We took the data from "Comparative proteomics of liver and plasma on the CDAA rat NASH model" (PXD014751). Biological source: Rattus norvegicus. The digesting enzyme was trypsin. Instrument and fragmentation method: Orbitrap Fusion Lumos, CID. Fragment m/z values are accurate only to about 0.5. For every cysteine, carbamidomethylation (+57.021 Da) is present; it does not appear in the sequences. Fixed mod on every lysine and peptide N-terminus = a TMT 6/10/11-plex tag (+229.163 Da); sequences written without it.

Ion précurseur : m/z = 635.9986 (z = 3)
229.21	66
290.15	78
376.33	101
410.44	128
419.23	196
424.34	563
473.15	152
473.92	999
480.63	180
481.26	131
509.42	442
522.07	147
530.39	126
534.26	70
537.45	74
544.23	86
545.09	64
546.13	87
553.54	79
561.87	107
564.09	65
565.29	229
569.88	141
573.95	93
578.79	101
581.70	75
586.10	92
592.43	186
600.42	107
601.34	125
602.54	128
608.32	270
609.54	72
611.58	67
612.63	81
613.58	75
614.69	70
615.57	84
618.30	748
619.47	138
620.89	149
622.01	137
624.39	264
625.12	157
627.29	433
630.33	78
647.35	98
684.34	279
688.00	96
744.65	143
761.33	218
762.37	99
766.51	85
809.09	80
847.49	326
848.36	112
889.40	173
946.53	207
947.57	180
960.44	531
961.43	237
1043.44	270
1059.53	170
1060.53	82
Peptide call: LLNNYVAQNDIEDR
Probability: 0.99
Mods: only the fixed ones | Precursor error: -2.9 ppm | Matched intensity: 48% | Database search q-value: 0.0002 | Neutral mass: 1904.974 Da | Residues whose order the peaks leave open: L1-N4, D13-R14
Fragment ions:
y2 290.15
y3 419.23
b5++ 424.34
b6++ 473.92
y8++ 480.63
b7++ 509.42
y9++ 530.39
y5 647.35
b4 684.34
b10++ 688.00
b11++ 744.65
y6 761.33
y6 iso1 762.37
b12++ 809.09
b5 847.49
b5 iso1 848.36
y7 889.40
b6 946.53
y8 960.44
y8 iso1 961.43
y9 1059.53
y9 iso1 1060.53